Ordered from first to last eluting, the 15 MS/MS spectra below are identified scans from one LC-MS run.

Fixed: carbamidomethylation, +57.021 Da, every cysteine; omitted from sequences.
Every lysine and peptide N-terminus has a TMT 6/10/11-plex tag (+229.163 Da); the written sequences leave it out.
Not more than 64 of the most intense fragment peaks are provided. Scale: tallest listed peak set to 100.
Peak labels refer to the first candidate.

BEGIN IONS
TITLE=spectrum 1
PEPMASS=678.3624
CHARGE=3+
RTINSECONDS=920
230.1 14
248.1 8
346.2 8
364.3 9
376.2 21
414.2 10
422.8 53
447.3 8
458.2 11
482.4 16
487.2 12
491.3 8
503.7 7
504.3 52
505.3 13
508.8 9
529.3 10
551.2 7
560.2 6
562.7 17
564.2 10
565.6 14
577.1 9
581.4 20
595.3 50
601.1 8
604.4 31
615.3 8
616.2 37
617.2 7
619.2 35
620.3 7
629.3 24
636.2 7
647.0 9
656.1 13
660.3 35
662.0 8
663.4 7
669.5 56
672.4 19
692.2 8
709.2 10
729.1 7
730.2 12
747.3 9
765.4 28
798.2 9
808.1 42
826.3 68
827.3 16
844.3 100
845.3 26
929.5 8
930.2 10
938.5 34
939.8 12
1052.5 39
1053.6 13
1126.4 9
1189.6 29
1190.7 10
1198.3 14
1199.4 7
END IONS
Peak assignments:
* 844.3 = y6+
* 826.3 = b5+
* 422.8 = y6++
* 504.3 = y3+
* 595.3 = b8++
* 1052.5 = b7+
* 616.2 = b3+
* 619.2 = y4+
* 604.4 = y9++
* 1189.6 = b8+
* 845.3 = y6+ 13C
* 376.2 = y1+
* 672.4 = precursor-H2O+++
* 482.4 = y7-H2O++
* 1053.6 = b7+ 13C
* 505.3 = y3+ 13C
* 487.2 = b2+
* 1190.7 = b8+ 13C
* 709.2 = y11++
* 747.3 = y5+
* 447.3 = y2+
* 491.3 = y7++
* 620.3 = y4+ 13C
* 617.2 = b3+ 13C
First choice: QEEPLPEHPQDGAK
Confidence: very strong
Precursor error: +1.1 ppm
Share of listed intensity explained: 55%
Taxon: Homo sapiens

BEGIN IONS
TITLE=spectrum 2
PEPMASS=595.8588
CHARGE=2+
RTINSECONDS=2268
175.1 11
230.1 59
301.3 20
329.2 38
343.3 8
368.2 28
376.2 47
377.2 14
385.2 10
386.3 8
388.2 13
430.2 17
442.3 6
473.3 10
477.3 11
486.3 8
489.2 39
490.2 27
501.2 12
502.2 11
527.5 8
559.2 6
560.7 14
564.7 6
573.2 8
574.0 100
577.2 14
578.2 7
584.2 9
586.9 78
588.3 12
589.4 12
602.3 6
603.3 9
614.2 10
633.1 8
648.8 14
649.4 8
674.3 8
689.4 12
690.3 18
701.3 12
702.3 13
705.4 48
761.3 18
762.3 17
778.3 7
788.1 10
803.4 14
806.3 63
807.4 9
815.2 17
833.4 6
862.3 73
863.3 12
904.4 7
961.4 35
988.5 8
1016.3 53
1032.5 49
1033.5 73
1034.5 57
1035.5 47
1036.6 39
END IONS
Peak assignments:
* 586.9 = precursor-H2O++
* 862.3 = y7+
* 806.3 = b5+
* 1016.3 = b7+
* 705.4 = b4+
* 329.2 = b1+
* 368.2 = y3-NH3+
* 301.3 = a1+
* 761.3 = y6+
* 430.2 = b2+
* 577.2 = b3+
* 863.3 = y7+ 13C
* 175.1 = y1+
* 614.2 = y5+
* 385.2 = y3+
* 807.4 = b5+ 13C
* 486.3 = y4+
* 988.5 = a7+
* 778.3 = a5+
* 559.2 = b3-H2O+
First choice: VTFQTPLR
Confidence: very strong
Precursor error: +0.7 ppm
Share of listed intensity explained: 37%
Taxon: Homo sapiens

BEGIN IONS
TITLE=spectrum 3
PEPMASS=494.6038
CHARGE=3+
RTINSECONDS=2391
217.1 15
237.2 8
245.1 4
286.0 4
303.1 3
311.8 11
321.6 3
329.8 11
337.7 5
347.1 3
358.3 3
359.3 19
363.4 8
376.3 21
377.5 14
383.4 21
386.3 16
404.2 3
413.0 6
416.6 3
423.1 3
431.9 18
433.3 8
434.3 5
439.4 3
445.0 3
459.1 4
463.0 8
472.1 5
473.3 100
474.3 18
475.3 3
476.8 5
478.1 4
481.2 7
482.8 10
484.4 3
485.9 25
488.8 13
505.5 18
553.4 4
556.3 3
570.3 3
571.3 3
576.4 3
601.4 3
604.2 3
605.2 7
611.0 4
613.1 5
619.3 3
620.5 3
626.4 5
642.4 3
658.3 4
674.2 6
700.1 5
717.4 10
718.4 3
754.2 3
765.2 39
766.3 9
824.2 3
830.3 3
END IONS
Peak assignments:
* 473.3 = y2+
* 765.2 = b5+
* 383.4 = b5++
* 376.3 = y1+
* 359.3 = y4++
* 474.3 = y2+ 13C
* 431.9 = b6++
* 505.5 = b7++
* 488.8 = precursor-H2O+++
* 717.4 = y4+
* 766.3 = b5+ 13C
* 605.2 = b4+
* 718.4 = y4+ 13C
First choice: FGGNCPFPK
Confidence: very strong
Precursor error: -0.5 ppm
Share of listed intensity explained: 51%
Taxon: Homo sapiens

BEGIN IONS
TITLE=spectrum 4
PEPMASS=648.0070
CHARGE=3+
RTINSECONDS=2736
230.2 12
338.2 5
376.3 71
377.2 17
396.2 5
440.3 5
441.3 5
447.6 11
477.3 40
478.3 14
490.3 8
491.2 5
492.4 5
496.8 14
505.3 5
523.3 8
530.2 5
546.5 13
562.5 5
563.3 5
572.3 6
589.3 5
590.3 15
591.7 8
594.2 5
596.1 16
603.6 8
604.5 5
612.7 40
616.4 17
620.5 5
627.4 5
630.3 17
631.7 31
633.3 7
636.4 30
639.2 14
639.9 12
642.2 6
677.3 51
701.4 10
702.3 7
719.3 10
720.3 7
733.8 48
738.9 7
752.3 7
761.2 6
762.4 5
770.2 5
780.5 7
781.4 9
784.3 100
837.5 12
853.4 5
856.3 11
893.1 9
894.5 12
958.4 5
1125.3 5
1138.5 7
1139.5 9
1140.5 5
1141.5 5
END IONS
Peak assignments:
* 784.3 = b12++
* 376.3 = y1+
* 677.3 = b10++
* 733.8 = b11++
* 477.3 = y2+
* 612.7 = b9++
* 377.2 = y1+ 13C
* 590.3 = y3+
* 478.3 = y2+ 13C
* 701.4 = y4-H2O+
* 719.3 = y4+
* 591.7 = y8++
* 642.2 = precursor-H2O+++
* 572.3 = y3-H2O+
* 761.2 = b5+
* 505.3 = b7++
First choice: GEESETFDVELTK
Confidence: strong
Precursor error: +0.4 ppm
Share of listed intensity explained: 51%
Taxon: Homo sapiens

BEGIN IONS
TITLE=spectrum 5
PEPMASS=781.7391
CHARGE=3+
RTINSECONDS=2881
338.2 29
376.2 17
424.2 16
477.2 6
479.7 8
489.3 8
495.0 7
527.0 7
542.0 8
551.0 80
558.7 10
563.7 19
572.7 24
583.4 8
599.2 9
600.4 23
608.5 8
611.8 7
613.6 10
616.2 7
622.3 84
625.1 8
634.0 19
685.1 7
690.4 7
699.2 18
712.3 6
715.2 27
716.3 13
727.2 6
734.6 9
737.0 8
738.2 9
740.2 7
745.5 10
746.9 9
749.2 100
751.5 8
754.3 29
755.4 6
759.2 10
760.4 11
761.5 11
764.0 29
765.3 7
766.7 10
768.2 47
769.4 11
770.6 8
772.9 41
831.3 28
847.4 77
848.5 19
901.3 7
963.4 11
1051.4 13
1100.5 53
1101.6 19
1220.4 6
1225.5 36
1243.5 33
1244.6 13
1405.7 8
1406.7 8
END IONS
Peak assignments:
* 749.2 = b11++
* 622.3 = b8++
* 551.0 = y8++
* 847.4 = y5+
* 1100.5 = y8+
* 1225.5 = b8-H2O+
* 1243.5 = b8+
* 715.2 = a4+
* 572.7 = b7++
* 600.4 = y9++ or a3+
* 848.5 = y5+ 13C
* 1101.6 = y8+ 13C
* 699.2 = b10++
* 376.2 = y1+
* 424.2 = y5++
* 1244.6 = b8+ 13C
* 489.3 = y2+
* 479.7 = b6++
* 527.0 = b2+
* 690.4 = b10-H2O++
First choice: CHTDNTWVPGVPTCIK
Confidence: very strong
Precursor error: +1.6 ppm
Share of listed intensity explained: 55%
Taxon: Homo sapiens

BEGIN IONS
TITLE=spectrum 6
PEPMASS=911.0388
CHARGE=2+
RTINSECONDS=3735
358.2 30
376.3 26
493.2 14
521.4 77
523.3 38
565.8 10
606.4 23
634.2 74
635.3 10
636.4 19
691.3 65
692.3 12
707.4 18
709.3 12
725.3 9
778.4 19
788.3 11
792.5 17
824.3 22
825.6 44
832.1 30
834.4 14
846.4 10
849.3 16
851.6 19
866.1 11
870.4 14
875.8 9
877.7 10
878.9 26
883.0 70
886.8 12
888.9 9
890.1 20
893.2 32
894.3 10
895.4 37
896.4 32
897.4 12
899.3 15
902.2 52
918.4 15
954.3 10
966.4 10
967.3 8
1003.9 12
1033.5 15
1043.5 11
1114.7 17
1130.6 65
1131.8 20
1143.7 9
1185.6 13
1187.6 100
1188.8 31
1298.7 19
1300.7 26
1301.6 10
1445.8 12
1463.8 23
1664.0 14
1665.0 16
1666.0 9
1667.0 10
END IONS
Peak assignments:
* 1187.6 = y10+
* 521.4 = b2+
* 634.2 = b3+
* 691.3 = b4+
* 1130.6 = y9+
* 902.2 = precursor-H2O++
* 523.3 = y2+
* 1188.8 = y10+ 13C
* 358.2 = b1+
* 376.3 = y1+
* 1300.7 = y11+
* 606.4 = a3+
* 1463.8 = y12+
* 1298.7 = b11+
* 636.4 = y3+
* 778.4 = y5+
* 707.4 = y4+
* 1114.7 = b9+
* 849.3 = y6+
* 1033.5 = y8+
* 918.4 = y7-H2O+
* 493.2 = a2+
* 1185.6 = b10+
* 1445.8 = b12+
* 692.3 = b4+ 13C
* 788.3 = b5+
* 1043.5 = b8+
* 635.3 = b3+ 13C
* 1301.6 = y11+ 13C
* 565.8 = y9++
First choice: QYIGPPSAAAIFK
Confidence: very strong
Precursor error: +1.6 ppm
Share of listed intensity explained: 59%
Taxon: Homo sapiens

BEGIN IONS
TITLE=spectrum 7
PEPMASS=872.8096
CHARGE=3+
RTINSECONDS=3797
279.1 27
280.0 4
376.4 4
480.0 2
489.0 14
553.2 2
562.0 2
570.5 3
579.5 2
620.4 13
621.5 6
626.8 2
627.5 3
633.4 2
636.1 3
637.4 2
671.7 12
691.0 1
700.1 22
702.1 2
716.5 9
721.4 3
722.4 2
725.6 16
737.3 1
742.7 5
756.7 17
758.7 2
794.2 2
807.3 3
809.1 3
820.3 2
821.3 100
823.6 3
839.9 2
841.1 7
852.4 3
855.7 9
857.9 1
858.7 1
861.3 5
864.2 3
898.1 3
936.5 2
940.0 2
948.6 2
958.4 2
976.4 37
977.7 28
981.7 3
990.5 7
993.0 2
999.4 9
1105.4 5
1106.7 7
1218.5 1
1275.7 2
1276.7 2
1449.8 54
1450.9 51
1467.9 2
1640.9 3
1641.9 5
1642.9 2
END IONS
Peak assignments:
* 821.3 = b14++
* 976.4 = y7+
* 700.1 = b12++
* 756.7 = b13++
* 489.0 = y7++
* 620.4 = y3+
* 671.7 = b11++
* 999.4 = b18++
* 621.5 = y3+ 13C
* 1105.4 = y8+
* 376.4 = y1+
* 721.4 = y4+
* 636.1 = b10++
* 898.1 = b16++
* 1640.9 = b14+
* 948.6 = b17++
* 1275.7 = y10+
* 626.8 = b10-H2O++
* 1276.7 = y10+ 13C
First choice: VAHMVDSSTLAGLEPGTTPFK
Confidence: very strong
Precursor error: +1.3 ppm
Share of listed intensity explained: 47%
Taxon: Homo sapiens

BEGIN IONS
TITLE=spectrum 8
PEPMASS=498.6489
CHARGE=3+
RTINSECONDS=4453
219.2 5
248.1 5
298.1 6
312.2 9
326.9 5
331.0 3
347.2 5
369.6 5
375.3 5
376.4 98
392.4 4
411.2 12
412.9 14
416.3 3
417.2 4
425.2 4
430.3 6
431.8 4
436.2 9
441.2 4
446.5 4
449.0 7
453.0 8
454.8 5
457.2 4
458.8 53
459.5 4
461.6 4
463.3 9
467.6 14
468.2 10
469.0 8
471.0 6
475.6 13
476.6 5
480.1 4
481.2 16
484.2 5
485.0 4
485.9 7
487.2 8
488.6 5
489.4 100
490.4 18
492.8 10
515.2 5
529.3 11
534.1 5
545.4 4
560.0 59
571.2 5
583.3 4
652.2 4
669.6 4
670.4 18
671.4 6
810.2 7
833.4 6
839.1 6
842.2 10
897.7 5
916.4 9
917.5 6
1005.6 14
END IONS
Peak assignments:
* 489.4 = y2+
* 376.4 = y1+
* 560.0 = b8++
* 458.8 = b6-H2O++
* 670.4 = b4+
* 490.4 = y2+ 13C
* 412.9 = y5++
* 1005.6 = b7+
* 467.6 = b6++
* 492.8 = precursor-H2O+++
* 430.3 = a2+
* 833.4 = b5+
* 671.4 = b4+ 13C
First choice: LDLVYTALK
Confidence: very strong
Precursor error: -1.5 ppm
Share of listed intensity explained: 57%
Taxon: Homo sapiens

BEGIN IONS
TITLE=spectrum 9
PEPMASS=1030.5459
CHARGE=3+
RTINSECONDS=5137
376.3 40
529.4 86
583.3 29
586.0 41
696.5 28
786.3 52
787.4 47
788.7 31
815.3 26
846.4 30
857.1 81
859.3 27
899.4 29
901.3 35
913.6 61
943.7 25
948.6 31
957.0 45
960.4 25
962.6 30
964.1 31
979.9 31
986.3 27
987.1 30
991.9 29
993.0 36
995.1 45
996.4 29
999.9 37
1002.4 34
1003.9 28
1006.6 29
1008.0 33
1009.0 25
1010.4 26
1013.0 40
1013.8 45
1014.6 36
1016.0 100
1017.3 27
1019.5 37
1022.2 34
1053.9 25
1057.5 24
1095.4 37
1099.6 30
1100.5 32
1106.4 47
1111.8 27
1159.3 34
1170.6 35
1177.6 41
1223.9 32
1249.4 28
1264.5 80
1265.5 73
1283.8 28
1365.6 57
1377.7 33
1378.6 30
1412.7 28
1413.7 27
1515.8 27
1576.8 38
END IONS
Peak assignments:
* 857.1 = b13++
* 1264.5 = y10+
* 1265.5 = y10+ 13C
* 913.6 = b14++
* 957.0 = b15++
* 1177.6 = y9+
* 1095.4 = b17++
* 901.3 = y7+
* 1170.6 = b9+
* 1159.3 = b18++
* 1377.7 = y11+
* 1223.9 = b19++
* 788.7 = b12++
* 1378.6 = y11+ 13C
* 996.4 = y8-H2O+
* 1283.8 = b10+
* 1412.7 = b11+
* 1017.3 = y16++
* 986.3 = b7+
* 1413.7 = b11+ 13C
* 960.4 = y15++
* 1057.5 = b8+
First choice: ENISNAQALLEYHLSYLQEVEQLR
Confidence: very strong
Precursor error: +4.1 ppm
Share of listed intensity explained: 36%
Taxon: Homo sapiens

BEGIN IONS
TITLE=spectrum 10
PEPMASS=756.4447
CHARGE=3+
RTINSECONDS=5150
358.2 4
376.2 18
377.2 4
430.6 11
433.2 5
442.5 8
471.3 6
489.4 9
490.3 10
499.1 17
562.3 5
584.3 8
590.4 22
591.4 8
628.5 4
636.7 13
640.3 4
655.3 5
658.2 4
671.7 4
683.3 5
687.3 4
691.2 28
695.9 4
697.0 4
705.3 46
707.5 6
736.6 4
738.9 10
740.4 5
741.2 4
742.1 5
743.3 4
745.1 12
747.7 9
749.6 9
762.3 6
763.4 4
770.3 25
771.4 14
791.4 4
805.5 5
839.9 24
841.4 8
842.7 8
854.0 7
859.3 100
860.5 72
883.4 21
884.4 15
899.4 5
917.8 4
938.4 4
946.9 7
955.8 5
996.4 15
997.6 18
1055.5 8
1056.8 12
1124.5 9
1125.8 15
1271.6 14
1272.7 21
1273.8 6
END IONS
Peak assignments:
* 859.3 = y6+
* 705.3 = y4+
* 770.3 = b5+
* 839.9 = b13++
* 590.4 = y3+
* 883.4 = b6+
* 376.2 = y1+
* 996.4 = y7+
* 884.4 = b6+ 13C
* 1271.6 = b9+ or y9+
* 771.4 = b5+ 13C
* 636.7 = y9++ or b9++
* 1124.5 = b8+
* 749.6 = y11++
* 584.3 = b3+
* 842.7 = y13++
* 841.4 = y6-H2O+
* 591.4 = y3+ 13C
* 762.3 = y5+
* 740.4 = y11-H2O++
* 655.3 = b4+
* 377.2 = y1+ 13C
* 695.9 = b10-H2O++
* 687.3 = y4-H2O+
First choice: QLLADIIQFHPGDTLK
Confidence: very strong
Precursor error: +1.4 ppm
Share of listed intensity explained: 52%
Taxon: Homo sapiens

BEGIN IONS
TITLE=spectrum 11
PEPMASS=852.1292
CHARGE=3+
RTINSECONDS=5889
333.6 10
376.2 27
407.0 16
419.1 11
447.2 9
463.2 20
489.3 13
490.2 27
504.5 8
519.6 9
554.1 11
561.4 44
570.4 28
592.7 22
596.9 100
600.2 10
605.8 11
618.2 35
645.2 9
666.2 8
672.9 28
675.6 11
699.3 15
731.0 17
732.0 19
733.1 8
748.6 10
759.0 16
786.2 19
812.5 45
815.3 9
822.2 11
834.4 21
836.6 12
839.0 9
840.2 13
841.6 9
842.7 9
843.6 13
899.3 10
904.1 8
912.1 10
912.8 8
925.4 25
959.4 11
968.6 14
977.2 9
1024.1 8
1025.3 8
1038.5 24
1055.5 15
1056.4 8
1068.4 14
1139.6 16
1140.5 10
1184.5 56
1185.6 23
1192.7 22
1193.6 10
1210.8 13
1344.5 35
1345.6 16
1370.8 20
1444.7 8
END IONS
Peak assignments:
* 1184.5 = y10+
* 812.5 = b5+
* 618.2 = y5+
* 1344.5 = y11+
* 570.4 = b3+ or b8++
* 672.9 = y11++
* 490.2 = y4+
* 925.4 = b6+
* 1038.5 = b7+
* 1185.6 = y10+ 13C
* 1192.7 = b9-H2O+
* 592.7 = y10++
* 1370.8 = b10+
* 759.0 = y13++
* 1345.6 = y11+ 13C
* 1139.6 = b8+
* 699.3 = b4+
* 1068.4 = b17++
* 1210.8 = b9+
* 419.1 = y3+
* 959.4 = y8+
* 600.2 = y5-H2O+
* 1140.5 = b8+ 13C
* 815.3 = y14++
* 1024.1 = b16-H2O++
First choice: QLVEIILTACPQDLIQAEDR
Confidence: very strong
Precursor error: -0.7 ppm
Share of listed intensity explained: 48%
Taxon: Homo sapiens

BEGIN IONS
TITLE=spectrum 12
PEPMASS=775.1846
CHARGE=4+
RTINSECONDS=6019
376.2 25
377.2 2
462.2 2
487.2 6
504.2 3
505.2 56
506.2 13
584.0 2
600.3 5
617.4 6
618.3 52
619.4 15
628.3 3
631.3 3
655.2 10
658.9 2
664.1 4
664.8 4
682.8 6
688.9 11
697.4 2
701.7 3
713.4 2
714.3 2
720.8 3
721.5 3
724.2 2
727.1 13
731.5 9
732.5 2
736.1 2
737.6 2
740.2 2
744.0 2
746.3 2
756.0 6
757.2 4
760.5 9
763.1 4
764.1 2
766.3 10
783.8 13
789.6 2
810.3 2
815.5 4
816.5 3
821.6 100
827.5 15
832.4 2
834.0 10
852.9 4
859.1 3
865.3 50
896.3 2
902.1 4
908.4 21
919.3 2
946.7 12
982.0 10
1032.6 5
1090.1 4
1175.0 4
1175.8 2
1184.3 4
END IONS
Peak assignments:
* 505.2 = y2+
* 618.3 = y3+
* 376.2 = y1+
* 619.4 = y3+ 13C
* 506.2 = y2+ 13C
* 946.7 = b15++
* 982.0 = b16++
* 834.0 = b13++
* 760.5 = b12++
* 731.5 = y4+
* 487.2 = y2-H2O+
* 1032.6 = b17++
* 600.3 = y3-H2O+
* 902.1 = y14++
* 1184.3 = b20++
* 815.5 = y5-NH3+
* 1090.1 = b18++
* 377.2 = y1+ 13C
* 713.4 = y4-H2O+
* 697.4 = b5+
* 832.4 = y5+
* 732.5 = y4+ 13C
First choice: LGLLALINEESHFPQATDSTLLEK
Confidence: very strong
Precursor error: -0.6 ppm
Share of listed intensity explained: 43%
Taxon: Homo sapiens

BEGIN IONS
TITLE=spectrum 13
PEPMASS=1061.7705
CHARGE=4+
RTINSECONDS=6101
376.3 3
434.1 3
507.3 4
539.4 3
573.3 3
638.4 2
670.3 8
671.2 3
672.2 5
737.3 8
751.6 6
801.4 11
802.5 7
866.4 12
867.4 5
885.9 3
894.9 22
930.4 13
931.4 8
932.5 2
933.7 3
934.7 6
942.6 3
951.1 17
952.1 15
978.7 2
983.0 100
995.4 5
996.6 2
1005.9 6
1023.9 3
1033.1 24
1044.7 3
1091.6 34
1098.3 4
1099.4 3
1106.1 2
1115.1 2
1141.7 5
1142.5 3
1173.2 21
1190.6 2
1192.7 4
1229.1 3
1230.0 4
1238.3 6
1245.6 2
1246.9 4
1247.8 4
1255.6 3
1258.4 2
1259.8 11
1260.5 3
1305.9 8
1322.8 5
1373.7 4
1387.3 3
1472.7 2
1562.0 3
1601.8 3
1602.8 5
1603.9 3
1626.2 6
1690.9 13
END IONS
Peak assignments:
* 894.9 = b13++
* 951.1 = b14++
* 930.4 = b6+
* 866.4 = y5+
* 801.4 = b5+
* 737.3 = b11++
* 1305.9 = y30+++
* 670.3 = y3+
* 931.4 = b6+ 13C
* 802.5 = b5+ 13C
* 672.2 = b4+
* 867.4 = y5+ 13C
* 995.4 = y6+
* 507.3 = y2+
* 1601.8 = b12+
* 376.3 = y1+
* 573.3 = b3+
* 671.2 = y3+ 13C
* 996.6 = y6+ 13C
* 1472.7 = b11+
* 1245.6 = b9+
First choice: VLMVEEPSMNLEWLYGCPPPYHTFEEPVYMK
Confidence: strong
Precursor error: -1.3 ppm
Share of listed intensity explained: 30%
Taxon: Homo sapiens

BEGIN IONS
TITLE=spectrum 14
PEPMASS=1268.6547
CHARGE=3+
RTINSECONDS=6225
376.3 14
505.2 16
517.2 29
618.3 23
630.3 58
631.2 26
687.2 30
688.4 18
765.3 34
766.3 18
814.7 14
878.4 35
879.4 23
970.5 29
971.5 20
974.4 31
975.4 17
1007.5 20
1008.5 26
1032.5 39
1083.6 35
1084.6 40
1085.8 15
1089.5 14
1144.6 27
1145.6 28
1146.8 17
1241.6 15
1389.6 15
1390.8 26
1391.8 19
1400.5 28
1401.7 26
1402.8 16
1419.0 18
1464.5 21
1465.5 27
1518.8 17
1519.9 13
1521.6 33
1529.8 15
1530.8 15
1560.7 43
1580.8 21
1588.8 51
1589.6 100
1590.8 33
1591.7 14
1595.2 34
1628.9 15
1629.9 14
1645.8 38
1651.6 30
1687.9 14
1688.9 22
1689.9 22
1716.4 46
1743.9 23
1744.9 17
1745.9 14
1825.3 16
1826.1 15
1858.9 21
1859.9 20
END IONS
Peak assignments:
* 630.3 = b4+
* 1588.8 = y11+
* 1083.6 = b9+
* 878.4 = y5+
* 765.3 = y4+
* 974.4 = y14++
* 687.2 = b5+
* 517.2 = b3+
* 970.5 = b8+
* 1144.6 = y7+
* 631.2 = b4+ 13C
* 618.3 = y3+
* 879.4 = y5+ 13C
* 971.5 = b8+ 13C
* 1007.5 = y6+
* 505.2 = y2+
* 1389.6 = y9+
* 376.3 = y1+
* 1687.9 = y12+
* 1089.5 = y16++
First choice: STVIGPGELWMQVDDCVVAQNMHELFLEK
Confidence: strong
Precursor error: +7.5 ppm
Share of listed intensity explained: 33%
Taxon: Homo sapiens

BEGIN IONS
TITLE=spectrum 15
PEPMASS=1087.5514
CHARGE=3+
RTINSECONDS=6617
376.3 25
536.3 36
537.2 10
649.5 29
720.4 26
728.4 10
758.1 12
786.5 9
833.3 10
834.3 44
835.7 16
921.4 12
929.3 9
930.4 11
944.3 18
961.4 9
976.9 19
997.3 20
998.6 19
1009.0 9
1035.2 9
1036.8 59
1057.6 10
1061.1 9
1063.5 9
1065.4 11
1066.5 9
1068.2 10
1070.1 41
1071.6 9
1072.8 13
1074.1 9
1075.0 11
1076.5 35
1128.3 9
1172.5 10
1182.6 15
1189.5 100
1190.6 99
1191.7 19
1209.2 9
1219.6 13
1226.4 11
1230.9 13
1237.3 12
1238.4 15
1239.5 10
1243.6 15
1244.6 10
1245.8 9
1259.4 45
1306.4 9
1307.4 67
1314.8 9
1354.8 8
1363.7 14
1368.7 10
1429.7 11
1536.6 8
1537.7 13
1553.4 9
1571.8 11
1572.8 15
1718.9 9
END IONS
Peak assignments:
* 1189.5 = b8+
* 1036.8 = y16++
* 834.3 = y5+
* 536.3 = y2+
* 1076.5 = b7+
* 649.5 = y3+
* 720.4 = y4+ or b4+
* 376.3 = y1+
* 1243.6 = y8+
* 921.4 = y14-H2O++
* 930.4 = y14++
* 1429.7 = y10+
* 1571.8 = b12+
* 1172.5 = b8-NH3+
* 833.3 = b5+
* 537.2 = y2+ 13C
* 1244.6 = y8+ 13C
* 961.4 = b6+
* 786.5 = b12++
* 1718.9 = b13+
First choice: DLDFLQDIPDGLFLDADMYNALCK
Confidence: very strong
Precursor error: +4.2 ppm
Share of listed intensity explained: 40%
Taxon: Homo sapiens

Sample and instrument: The sample comes from Homo sapiens. Recorded for this sample: material: cells (streptavidin-enriched proximity-labeled proteins); genotype: doxycycline-inducible AT1R-APEX overexpression; extract: biotin-streptavidin enrichment; method: TMT multiplexed labeling, Orbitrap. The protease here was trypsin. Method used for fragmentation: CID. Expect fragment mass errors of up to 0.5 m/z.